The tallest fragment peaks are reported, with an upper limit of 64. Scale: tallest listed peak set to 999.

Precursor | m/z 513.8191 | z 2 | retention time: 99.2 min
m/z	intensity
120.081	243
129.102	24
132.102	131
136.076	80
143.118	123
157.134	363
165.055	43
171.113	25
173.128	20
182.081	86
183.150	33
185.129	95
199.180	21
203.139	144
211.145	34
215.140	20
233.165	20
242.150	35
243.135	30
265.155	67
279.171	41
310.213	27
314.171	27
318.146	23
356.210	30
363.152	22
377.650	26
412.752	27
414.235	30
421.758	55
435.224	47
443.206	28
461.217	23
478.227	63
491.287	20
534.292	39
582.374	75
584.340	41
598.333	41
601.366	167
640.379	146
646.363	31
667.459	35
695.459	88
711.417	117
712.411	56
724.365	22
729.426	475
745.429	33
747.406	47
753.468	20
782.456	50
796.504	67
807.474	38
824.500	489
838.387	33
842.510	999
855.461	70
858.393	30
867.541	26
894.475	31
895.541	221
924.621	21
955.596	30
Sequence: ALLQRLEAL
Chance of being right: 99%
Precursor mass error: +0.3 ppm
Intensity explained: 67%
Residues the ladder does not order: none
Assigned peaks: 132.102 is y(1)+, 157.134 is a(2)+, 185.129 is b(2)+, 203.139 is y(2)+, 215.140 is int LE-CO, 243.135 is int LE, 314.171 is y(3)-H2O+, 356.210 is y(6)-H2O++, 412.752 is b(7)++, 421.758 is y(7)++, 582.374 is b(5)+, 584.340 is y(5)-NH3+, 601.366 is y(5)+, 667.459 is a(6)+, 695.459 is b(6)+, 711.417 is y(6)-H2O+, 729.426 is y(6)+, 796.504 is a(7)+, 807.474 is b(7)-NH3+, 824.500 is b(7)+, 842.510 is y(7)+, 867.541 is a(8)+, 895.541 is b(8)+, 955.596 is y(8)+
Likely also present: GLADKVYFL (2+), giving 171.113 is b(2)+, 242.150 is b(3)+, 279.171 is y(2)+, 747.406 is b(7)+, 855.461 is y(7)+, 894.475 is b(8)+

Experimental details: The sample analysed here came from Homo sapiens. Experimental condition: material: primary tumor tissue (large intestine); clinical group: mucinous adenocarcinoma; extract: HLA class I peptides (W6/32 immunoprecipitation). Enzyme field: none; sample not digested. The experiment used Orbitrap Ascend as its mass spectrometer.